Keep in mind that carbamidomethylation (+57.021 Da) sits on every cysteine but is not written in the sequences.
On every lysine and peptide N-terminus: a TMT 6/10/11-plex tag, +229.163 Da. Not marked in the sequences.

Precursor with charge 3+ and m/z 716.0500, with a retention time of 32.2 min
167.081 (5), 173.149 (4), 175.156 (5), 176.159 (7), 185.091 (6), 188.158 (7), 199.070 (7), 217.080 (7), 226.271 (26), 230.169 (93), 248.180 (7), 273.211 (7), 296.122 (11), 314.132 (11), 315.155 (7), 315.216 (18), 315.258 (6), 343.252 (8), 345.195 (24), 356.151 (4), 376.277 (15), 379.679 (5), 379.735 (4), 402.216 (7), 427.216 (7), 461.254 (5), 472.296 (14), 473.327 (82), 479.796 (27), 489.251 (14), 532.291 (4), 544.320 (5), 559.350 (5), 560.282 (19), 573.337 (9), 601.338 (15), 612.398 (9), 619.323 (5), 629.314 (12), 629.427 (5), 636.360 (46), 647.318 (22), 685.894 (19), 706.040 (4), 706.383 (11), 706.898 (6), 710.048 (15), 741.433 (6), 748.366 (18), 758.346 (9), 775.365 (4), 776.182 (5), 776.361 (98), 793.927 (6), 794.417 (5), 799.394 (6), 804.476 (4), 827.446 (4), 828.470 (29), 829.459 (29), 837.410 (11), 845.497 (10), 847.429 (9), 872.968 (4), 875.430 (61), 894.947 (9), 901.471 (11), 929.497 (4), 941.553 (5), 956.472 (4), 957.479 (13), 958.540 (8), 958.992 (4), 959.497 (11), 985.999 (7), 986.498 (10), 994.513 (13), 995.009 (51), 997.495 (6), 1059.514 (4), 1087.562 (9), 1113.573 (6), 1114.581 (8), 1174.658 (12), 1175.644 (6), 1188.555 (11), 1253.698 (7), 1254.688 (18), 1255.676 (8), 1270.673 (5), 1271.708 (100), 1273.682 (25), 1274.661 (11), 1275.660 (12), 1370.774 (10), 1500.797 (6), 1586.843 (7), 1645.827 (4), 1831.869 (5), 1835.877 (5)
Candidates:
  DGSASEVPSELSERPK: 99%
PTMs: only the fixed ones | Elemental formula: C85[13C]8H154N22[15N]2O33 | Calculated mass: 2145.1319 Da | Share of listed intensity explained: 69% | Cleavages seen: 15 of 15 | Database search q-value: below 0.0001 | Source protein: Small integral membrane protein 26 (SMIM26, A0A096LP01) | Residues: 44-59 | Precursor neutral mass: 2145.128 Da | Order not shown by the fragments: none
Ion assignments: int. PS-H2O at 167.081, int. PS at 185.091, int. SE-H2O at 199.070, int. SE at 217.080, tag ion at 230.169, int. PSE-H2O at 296.122, int. PSE at 314.132, y3^2+ at 315.216, b1 at 345.195, y1 at 376.277, y4^2+ at 379.735, b2 at 402.216, int. PSEL at 427.216, a3 at 461.254, y2 at 473.327, y6^2+ at 479.796, b3 at 489.251, a4 at 532.291, y7^2+ at 544.320, b4 at 560.282, y3-NH3 at 612.398, a5 at 619.323, b5-H2O at 629.314, y3 at 629.427, y9^2+ at 636.360, b5 at 647.318, y10^2+ at 685.894, parent-H2O^3+ at 710.048, y4-NH3 at 741.433, a6 at 748.366, b6-H2O at 758.346, b6 at 776.361, y12^2+ at 793.927, y5-NH3 at 828.470, y13^2+ at 829.459, b14^2+ at 837.410, y5 at 845.497, a7 at 847.429, y14^2+ at 872.968, b7 at 875.430, y15^2+ at 901.471, y6-NH3 at 941.553, b9 at 1059.514, y8 at 1174.658, b10 at 1188.555, y9-H2O at 1253.698, y9-NH3 at 1254.688, y9 at 1271.708, y10 at 1370.774, y12 at 1586.843

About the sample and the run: The origin of the sample is Homo sapiens. Conditions of this sample: strain: SaOS-2; material: osteosarcoma cells; tmt mix: MST4 overexpression and empty vector control, three replicates each. The protease here was trypsin. Instrument used: Orbitrap Fusion. Fragmentation used: HCD.